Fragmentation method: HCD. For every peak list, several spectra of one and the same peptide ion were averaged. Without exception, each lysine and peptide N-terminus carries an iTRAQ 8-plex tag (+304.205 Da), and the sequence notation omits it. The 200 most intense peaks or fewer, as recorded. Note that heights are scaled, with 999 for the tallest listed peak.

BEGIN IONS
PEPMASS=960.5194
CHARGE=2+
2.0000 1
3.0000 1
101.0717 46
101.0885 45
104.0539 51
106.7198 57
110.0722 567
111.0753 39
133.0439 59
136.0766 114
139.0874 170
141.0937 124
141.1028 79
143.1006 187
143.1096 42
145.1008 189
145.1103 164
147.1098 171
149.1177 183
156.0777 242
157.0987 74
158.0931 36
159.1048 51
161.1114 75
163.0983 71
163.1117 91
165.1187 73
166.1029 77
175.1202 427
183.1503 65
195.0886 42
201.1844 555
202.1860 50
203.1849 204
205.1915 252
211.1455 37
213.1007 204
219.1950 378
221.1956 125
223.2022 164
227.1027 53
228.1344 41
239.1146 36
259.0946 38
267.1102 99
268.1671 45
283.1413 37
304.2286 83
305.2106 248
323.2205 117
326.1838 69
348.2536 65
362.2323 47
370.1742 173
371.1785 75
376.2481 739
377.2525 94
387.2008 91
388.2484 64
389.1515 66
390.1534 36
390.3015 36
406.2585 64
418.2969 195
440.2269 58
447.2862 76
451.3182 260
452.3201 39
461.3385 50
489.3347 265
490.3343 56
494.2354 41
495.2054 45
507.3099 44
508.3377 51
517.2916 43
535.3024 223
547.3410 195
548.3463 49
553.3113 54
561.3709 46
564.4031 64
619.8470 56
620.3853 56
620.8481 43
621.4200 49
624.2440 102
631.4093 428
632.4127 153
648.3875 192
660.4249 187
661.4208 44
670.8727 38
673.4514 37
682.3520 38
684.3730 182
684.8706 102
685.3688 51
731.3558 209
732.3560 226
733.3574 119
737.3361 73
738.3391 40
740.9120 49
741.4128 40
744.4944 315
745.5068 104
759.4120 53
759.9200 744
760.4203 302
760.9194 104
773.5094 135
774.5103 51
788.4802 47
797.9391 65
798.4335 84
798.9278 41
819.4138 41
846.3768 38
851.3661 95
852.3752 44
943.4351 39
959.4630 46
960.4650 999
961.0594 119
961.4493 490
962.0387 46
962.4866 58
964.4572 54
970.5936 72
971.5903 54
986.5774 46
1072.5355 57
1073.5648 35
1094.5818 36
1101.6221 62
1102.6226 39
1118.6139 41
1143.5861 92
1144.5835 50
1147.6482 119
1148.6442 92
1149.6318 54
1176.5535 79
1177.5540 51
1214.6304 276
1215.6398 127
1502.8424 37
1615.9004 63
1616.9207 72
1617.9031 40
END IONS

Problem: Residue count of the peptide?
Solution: It has 15 residues.

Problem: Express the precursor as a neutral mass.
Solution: 1919.024 Da [(m/z − 1.00728) × 2].

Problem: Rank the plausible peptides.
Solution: AIAAIPEMHELNIGH
ID confidence: 99%

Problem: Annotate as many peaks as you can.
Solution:
| m/z | ion |
|---|---|
| 156.0777 | y1+ |
| 213.1007 | y2+ |
| 326.1838 | y3+ |
| 440.2269 | y4+ |
| 553.3113 | y5+ |
| 682.3520 | y6+ |
| 819.4138 | y7+ |
| 1176.5535 | y10+ |
| 376.2481 | b1+ |
| 489.3347 | b2+ |
| 631.4093 | b4+ |
| 744.4944 | b5+ |
| 970.5936 | b7+ |
| 1101.6221 | b8+ |
| 619.8470 | b9++ |
| 684.3730 | b10++ |
| 740.9120 | b11++ |
| 797.9391 | b12++ |
| 195.0886 | y2-H2O+ |
| 348.2536 | a1+ |
| 461.3385 | a2+ |
| 494.2354 | int. HELN |
| 495.2054 | int. PEMH |
| 624.2440 | int. PEMHE |
| 737.3361 | int. PEMHEL |
| 104.0539 | Imm-M |
| 110.0722 | Imm-H |
| 305.2106 | tag ion |
| 111.0753 | Imm-H isotope |
| 377.2525 | b1+ isotope |
| 490.3343 | b2+ isotope |
| 632.4127 | b4+ isotope |
| 684.8706 | b10++ isotope |
| 685.3688 | b10++ 2nd isotope |
| 738.3391 | int. PEMHEL isotope |
| 741.4128 | b11++ isotope |
| 745.5068 | b5+ isotope |
| 798.4335 | b12++ isotope |
| 798.9278 | b12++ 2nd isotope |
| 971.5903 | b7+ isotope |
| 1102.6226 | b8+ isotope |
| 1177.5540 | y10+ isotope |

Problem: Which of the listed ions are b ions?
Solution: b1, b2, b4, b5, b7, b8, b9, b10, b11 and b12.

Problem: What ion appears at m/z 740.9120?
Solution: Assignment for m/z 740.9120: b11++, i.e. the first 11 residues (AIAAIPEMHEL), charge 2+.

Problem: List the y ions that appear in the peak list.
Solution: y1, y2, y3, y4, y5, y6, y7 and y10.